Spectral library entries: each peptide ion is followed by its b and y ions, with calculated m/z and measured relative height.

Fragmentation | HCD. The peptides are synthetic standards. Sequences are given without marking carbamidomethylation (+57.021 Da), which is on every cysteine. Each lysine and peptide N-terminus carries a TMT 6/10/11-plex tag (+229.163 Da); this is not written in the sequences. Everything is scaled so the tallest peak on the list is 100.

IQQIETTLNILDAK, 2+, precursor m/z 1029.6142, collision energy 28
  [343.254,27] [b1]
  [376.276,20] [y1]
  [447.313,100] [y2]
  [471.313,17] [b2]
  [562.340,17] [y3]
  [599.371,19] [b3]
  [675.424,16] [y4]
  [712.456,23] [b4]
  [788.508,6] [y5]
  [841.498,16] [b5]
  [858.491,2] [y13++]
  [902.551,13] [y6]
  [942.546,8] [b6]
  [1043.593,9] [b7]
  [1116.683,8] [y8]
  [1156.677,7] [b8]
  [1217.730,11] [y9]
  [1270.720,6] [b9]
  [1346.773,14] [y10]
  [1383.804,8] [b10]
  [1459.857,5] [y11]
  [1496.889,4] [b11]
  [1587.916,3] [y12]
  [1611.916,22] [b12]
  [1682.953,2] [b13]
  [1715.974,5] [y13]

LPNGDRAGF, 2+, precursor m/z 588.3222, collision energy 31
  [166.086,4] [y1]
  [223.108,5] [y2]
  [294.145,2] [y3]
  [343.254,44] [b1]
  [417.199,2] [y8++]
  [441.753,15] [b6++]
  [450.246,16] [y4]
  [477.272,2] [b7++]
  [505.783,3] [b8++]
  [554.350,3] [b3]
  [611.371,1] [b4]
  [622.294,2] [y6]
  [726.398,17] [b5]
  [736.337,3] [y7]
  [833.390,100] [y8]
  [882.500,1] [b6]

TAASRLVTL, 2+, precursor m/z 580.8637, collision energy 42
  [132.102,15] [y1]
  [233.150,55] [y2]
  [331.218,34] [b1]
  [332.218,5] [y3]
  [344.721,14] [y6++]
  [358.716,100] [b5++]
  [402.255,42] [b2]
  [415.258,18] [b6++]
  [415.758,3] [y8++]
  [445.302,6] [y4]
  [464.793,23] [b7++]
  [473.292,80] [b3]
  [515.316,25] [b8++]
  [560.324,34] [b4]
  [601.403,5] [y5]
  [688.435,8] [y6]
  [716.425,2] [b5]
  [759.472,11] [y7]
  [829.509,5] [b6]
  [830.509,31] [y8]
  [928.578,2] [b7]

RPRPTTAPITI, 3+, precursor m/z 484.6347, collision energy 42
  [132.102,43] [y1]
  [233.150,43] [y2]
  [320.216,5] [b3++]
  [386.271,10] [b1]
  [419.266,2] [b5++]
  [469.790,32] [b6++]
  [505.309,100] [b7++]
  [514.324,2] [y5]
  [553.835,50] [b8++]
  [610.377,10] [b9++]
  [1009.610,1] [b7]

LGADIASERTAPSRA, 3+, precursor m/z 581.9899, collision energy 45
  [215.624,1] [y4++]
  [246.156,3] [y2]
  [333.188,2] [y3]
  [343.254,10] [b1]
  [379.717,6] [y7++]
  [400.276,8] [b2]
  [430.241,24] [y4]
  [444.238,2] [y8++]
  [471.313,13] [b3]
  [487.754,2] [y9++]
  [501.278,12] [y5]
  [523.273,2] [y10++]
  [571.822,5] [b9++]
  [579.815,16] [y11++]
  [586.340,100] [b4]
  [602.326,14] [y6]
  [622.346,5] [b10++]
  [637.328,1] [y12++]
  [657.864,4] [b11++]
  [699.424,15] [b5]
  [749.907,3] [b13++]
  [770.461,6] [b6]
  [857.493,2] [b7]
  [974.501,1] [y9]

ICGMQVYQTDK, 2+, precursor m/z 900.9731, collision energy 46
  [343.254,79] [b1]
  [376.276,96] [y1]
  [491.303,17] [y2]
  [503.285,70] [b2]
  [560.306,97] [b3]
  [592.350,24] [y3]
  [691.347,79] [b4]
  [720.409,9] [y4]
  [819.405,100] [b5]
  [883.472,13] [y5]
  [918.474,19] [b6]
  [982.541,3] [y6]
  [1081.537,4] [b7]

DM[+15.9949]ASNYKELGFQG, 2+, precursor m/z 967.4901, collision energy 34
  [204.098,15] [y2]
  [345.197,100] [b1]
  [351.166,5] [y3]
  [408.188,2] [y4]
  [492.233,11] [b2]
  [521.272,2] [y5]
  [563.270,7] [b3]
  [642.837,12] [b7++]
  [650.302,5] [b4]
  [707.358,32] [b8++]
  [763.900,20] [b9++]
  [792.411,22] [b10++]
  [865.945,13] [b11++]
  [929.974,11] [b12++]
  [1007.572,14] [y7]
  [1170.636,8] [y8]
  [1284.679,8] [y9]
  [1371.711,10] [y10]
  [1413.708,1] [b8]
  [1442.748,8] [y11]
  [1526.792,5] [b9]
  [1589.783,2] [y12]

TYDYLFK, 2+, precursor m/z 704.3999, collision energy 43
  [331.218,28] [b1]
  [376.276,40] [y1]
  [494.281,8] [b2]
  [523.344,36] [y2]
  [609.308,100] [b3]
  [636.428,14] [y3]
  [772.371,31] [b4]
  [799.492,22] [y4]
  [885.456,16] [b5]
  [914.518,6] [y5]
  [1032.524,4] [b6]
  [1077.582,5] [y6]

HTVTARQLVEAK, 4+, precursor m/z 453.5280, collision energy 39
  [184.118,26] [b1++]
  [224.160,5] [y2++]
  [234.642,26] [b2++]
  [284.176,4] [b3++]
  [299.182,4] [b6+++]
  [334.700,3] [b4++]
  [341.868,25] [b7+++]
  [358.227,2] [y7+++]
  [367.229,74] [b1]
  [376.276,99] [y1]
  [379.563,5] [b8+++]
  [447.313,100] [y2]
  [448.269,55] [b6++]
  [468.277,38] [b2]
  [512.298,83] [b7++]
  [536.837,4] [y7++]
  [567.345,5] [b3]
  [568.841,57] [b8++]
  [572.356,14] [y8++]
  [576.355,73] [y3]
  [618.375,12] [b9++]
  [622.880,62] [y9++]
  [668.393,2] [b4]
  [672.414,9] [y10++]
  [675.424,9] [y4]
  [682.896,5] [b10++]
  [722.938,1] [y11++]
  [739.430,2] [b5]
  [788.508,2] [y5]
  [916.567,2] [y6]

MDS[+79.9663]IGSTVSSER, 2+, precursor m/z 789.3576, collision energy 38
  [175.119,90] [y1]
  [304.162,9] [y2]
  [361.211,37] [b1]
  [391.194,11] [y3]
  [476.238,100] [b2]
  [478.226,15] [y4]
  [577.294,10] [y5]
  [678.342,8] [y6]
  [765.374,9] [y7]
  [813.342,5] [b5]
  [822.395,34] [y8]
  [935.479,30] [y9]
  [1102.478,7] [y10]